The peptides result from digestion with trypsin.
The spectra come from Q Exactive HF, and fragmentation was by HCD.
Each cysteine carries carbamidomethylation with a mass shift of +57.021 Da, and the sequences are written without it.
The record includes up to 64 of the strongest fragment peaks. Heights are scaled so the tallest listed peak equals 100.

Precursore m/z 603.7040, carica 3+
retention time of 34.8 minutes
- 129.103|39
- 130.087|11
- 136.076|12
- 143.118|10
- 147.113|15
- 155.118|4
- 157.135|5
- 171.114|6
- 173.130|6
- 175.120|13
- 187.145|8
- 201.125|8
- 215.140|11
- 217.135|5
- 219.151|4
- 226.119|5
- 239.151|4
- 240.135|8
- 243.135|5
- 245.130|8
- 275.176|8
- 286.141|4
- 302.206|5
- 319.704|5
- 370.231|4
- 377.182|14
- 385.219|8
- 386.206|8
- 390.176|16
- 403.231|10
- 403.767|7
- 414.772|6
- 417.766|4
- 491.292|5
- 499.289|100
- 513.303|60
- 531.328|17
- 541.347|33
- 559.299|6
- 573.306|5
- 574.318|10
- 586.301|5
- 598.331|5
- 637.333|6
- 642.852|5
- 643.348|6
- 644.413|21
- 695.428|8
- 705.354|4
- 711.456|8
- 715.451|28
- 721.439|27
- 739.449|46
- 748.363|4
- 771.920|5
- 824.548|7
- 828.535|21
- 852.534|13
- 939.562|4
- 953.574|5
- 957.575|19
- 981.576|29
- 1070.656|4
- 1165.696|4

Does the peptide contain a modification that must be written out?
No, none.

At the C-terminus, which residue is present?
Lysine (K)

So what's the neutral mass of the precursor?
The value is 1808.090 Da, the product of (m/z − 1.00728) and 3.

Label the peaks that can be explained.
147.113 → y(1) +K
275.176 → y(3) +GA
403.231 → y(4) +Q
531.328 → y(5) +K
644.413 → y(6) +L
715.451 → y(7) +A
828.535 → y(8) +L
414.772 → y(8)++
957.575 → y(9) +E
1070.656 → y(10) +I
541.347 → b(5)
319.704 → b(6)++ +P
739.449 → b(7) +T
370.231 → b(7)++
852.534 → b(8) +I
981.576 → b(9) +E
491.292 → b(9)++
1165.696 → b(11) +LA
129.103 → y(1)-H2O
130.087 → y(1)-NH3
201.125 → y(2)-NH3
385.219 → y(4)-H2O
386.206 → y(4)-NH3
939.562 → y(9)-H2O
721.439 → b(7)-H2O
417.766 → b(8)-H2O++
695.428 → b(13)-NH3++
711.456 → a(7)
187.145 → int TI-CO
215.140 → int TI
243.135 → int IE

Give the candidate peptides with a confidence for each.
IRASLPTIELALKQGAK 0.99